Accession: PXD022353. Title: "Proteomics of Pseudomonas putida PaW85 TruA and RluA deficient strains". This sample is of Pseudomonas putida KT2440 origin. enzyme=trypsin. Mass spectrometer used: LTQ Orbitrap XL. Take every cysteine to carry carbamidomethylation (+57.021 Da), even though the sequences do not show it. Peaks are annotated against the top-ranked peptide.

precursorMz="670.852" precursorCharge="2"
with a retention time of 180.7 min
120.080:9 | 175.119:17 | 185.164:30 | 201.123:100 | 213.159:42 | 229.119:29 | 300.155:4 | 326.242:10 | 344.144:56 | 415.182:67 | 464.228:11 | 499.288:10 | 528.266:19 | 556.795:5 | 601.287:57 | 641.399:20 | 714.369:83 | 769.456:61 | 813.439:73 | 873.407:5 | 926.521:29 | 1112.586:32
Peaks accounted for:
  175.12 y1 +R
  464.23 y4 +MAS
  601.29 y5 +H
  714.37 y6 +L
  813.44 y7 +V
  926.52 y8 +L
  499.29 y9++ +A
  1112.59 y10 +D
  556.80 y10++
  229.12 b2 +DI
  344.14 b3 +D
  415.18 b4 +A
  528.27 b5 +L
  201.12 a2
  185.16 int(LV-CO)
  213.16 int(LV)
  300.16 int(IDA)
  326.24 int(LVL)
Possible identities:
  DIDALVLHMASR, confident
Theoretical neutral mass: 1339.6918 Da
Organism: Pseudomonas putida
Measured neutral mass: 1339.689 Da